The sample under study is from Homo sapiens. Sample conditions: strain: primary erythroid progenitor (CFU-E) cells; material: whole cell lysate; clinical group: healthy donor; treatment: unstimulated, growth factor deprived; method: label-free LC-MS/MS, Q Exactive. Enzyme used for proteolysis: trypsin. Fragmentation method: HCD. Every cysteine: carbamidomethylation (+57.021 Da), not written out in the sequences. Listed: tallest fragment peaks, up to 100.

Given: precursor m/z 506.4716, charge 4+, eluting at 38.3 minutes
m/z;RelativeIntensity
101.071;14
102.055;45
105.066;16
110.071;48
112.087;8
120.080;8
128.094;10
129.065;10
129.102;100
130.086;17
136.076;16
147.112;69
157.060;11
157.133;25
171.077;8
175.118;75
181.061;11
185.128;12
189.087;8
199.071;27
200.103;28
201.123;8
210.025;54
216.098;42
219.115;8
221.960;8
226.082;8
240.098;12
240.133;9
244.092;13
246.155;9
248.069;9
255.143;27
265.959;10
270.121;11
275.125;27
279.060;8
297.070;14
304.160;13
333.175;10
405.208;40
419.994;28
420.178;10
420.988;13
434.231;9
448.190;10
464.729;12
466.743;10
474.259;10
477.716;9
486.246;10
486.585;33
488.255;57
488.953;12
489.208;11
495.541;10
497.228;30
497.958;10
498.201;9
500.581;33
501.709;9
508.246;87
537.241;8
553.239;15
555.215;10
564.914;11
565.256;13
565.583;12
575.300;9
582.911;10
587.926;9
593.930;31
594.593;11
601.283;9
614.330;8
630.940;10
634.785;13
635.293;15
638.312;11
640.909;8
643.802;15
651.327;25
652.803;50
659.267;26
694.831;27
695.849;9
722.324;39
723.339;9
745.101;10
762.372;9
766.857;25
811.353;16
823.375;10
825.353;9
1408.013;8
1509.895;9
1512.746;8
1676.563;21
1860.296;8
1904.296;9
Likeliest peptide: NESCDISKEHTSETTER
Estimated probability: 0.99
Mods: only the fixed ones
Formula: C78H127N25O36S
Monoisotopic mass: 2021.8596 Da
Matched intensity: 26%
Backbone bonds with an ion: 10 of 16
Protein match: Centromere protein F (CENPF, P49454)
Species: Homo sapiens
Residues the ladder does not order: N1-E2, D5-I6, S7-H10, E13-T14
Matched peaks: 102.055 [E immonium]; 110.071 [H immonium]; 112.087 [R-NH3 immonium]; 175.118 [y1]; 216.098 [a2]; 226.082 [b2-H2O]; 244.092 [b2]; 304.160 [y2]; 405.208 [y3]; 564.914 [y14^3]; 593.930 [y15^3]; 635.293 [y5]; 643.802 [y11-H2O^2]; 652.803 [y11^2]; 722.324 [y6]; 766.857 [y13^2]; 823.375 [y7]